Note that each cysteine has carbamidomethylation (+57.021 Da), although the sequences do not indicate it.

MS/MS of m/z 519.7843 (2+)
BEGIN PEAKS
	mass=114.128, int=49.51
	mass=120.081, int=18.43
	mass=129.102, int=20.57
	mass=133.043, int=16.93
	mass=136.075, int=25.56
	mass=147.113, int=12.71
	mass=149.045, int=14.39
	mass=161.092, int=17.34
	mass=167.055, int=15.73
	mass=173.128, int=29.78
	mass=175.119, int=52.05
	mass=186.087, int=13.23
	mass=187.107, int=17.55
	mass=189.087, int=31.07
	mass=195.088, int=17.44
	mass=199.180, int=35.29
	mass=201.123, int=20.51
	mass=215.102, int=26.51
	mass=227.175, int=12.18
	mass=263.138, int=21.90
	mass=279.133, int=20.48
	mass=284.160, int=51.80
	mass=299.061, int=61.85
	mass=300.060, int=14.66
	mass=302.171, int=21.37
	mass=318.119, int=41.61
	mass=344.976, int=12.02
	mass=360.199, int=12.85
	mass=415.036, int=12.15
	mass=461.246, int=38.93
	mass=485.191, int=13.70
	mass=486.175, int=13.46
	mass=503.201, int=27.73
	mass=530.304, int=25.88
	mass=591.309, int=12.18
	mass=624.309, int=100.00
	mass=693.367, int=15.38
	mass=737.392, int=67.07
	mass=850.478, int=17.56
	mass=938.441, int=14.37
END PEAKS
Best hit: TSIIYGQTR
ID confidence: confident, 99%
Competing matches: none close
Chemical formula: C45H75N13O15 | Precursor error: +3.4 ppm | Explained intensity: 51% | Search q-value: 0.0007 | Order not shown by the fragments: T1-S2, G6-T8
Fragment matches: 136.075 imm Y | 161.092 a2 | 173.128 internal SI-CO | 175.119 y1 | 186.087 internal GQ | 189.087 b2 | 199.180 internal II-CO | 201.123 internal SI | 227.175 internal II | 284.160 b3-H2O | 302.171 b3 | 360.199 y6-H2O^2 | 461.246 y4 | 624.309 y5 | 737.392 y6 | 850.478 y7

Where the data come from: Sample from Arabidopsis thaliana. The protease here was trypsin. MS/MS on LTQ, fragmentation by HCD.